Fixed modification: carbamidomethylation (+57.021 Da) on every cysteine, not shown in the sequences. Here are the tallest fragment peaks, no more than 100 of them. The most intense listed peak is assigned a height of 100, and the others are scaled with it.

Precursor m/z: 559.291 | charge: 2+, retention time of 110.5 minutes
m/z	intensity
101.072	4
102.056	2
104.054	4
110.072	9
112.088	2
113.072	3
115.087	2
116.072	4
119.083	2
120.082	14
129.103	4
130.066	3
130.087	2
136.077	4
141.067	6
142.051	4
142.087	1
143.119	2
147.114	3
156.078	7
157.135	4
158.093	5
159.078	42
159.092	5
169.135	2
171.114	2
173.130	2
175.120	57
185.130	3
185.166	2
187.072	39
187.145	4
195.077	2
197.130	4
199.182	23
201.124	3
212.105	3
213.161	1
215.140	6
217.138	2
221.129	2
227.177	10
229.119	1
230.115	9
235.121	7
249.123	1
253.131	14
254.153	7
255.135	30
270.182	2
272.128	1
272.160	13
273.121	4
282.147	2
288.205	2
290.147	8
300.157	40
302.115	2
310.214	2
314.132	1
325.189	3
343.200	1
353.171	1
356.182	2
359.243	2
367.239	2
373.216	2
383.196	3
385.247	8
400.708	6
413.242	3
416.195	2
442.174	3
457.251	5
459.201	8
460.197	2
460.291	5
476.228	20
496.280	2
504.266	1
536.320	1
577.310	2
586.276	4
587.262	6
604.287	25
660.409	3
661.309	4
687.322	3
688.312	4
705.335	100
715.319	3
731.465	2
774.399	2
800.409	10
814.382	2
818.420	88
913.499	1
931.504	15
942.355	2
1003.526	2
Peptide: N(deam)AILTQWDR
P(correct): 99%
Alternatives: none
Formula: C49H76N14O16
Calculated monoisotopic mass: 1116.5564 Da
Precursor neutral mass: 1116.567 Da
Residues whose order the peaks leave open: N1-A2
Peak identities: 705.335 = y5 | 818.420 = y6 | 175.120 = y1 | 159.078 = a2 | 300.157 = b3 | 187.072 = b2 | 604.287 = y4 | 199.182 = internal IL-CO | 476.228 = y3 | 931.504 = y7 | 272.160 = a3 | 227.177 = internal IL | 800.409 = y6-H2O | 230.115 = internal TQ | 385.247 = a4 | 459.201 = y3-NH3 | 290.147 = y2 | 400.708 = y6-H2O²⁺ | 215.140 = internal LT | 587.262 = y4-NH3 | 159.092 = W immonium | 457.251 = y7-H2O²⁺ | 158.093 = y1-NH3 | 157.135 = internal AI-CO | 187.145 = internal LT-CO | 273.121 = y2-NH3 | 101.072 = Q immonium | 586.276 = y4-H2O | 688.312 = y5-NH3 | 197.130 = internal LT-H2O | 325.189 = internal LTQ-H2O | 185.130 = internal AI | 212.105 = internal TQ-H2O | 413.242 = b4 | 687.322 = y5-H2O | 112.088 = R-NH3 immonium | 496.280 = b5-H2O | 416.195 = internal TQW | 282.147 = b3-H2O | 302.115 = internal WD | 353.171 = y5²⁺ | 913.499 = y7-H2O | 343.200 = internal LTQ

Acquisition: Taxon: Homo sapiens. The enzyme used for digestion was trypsin. Fragmentation: HCD.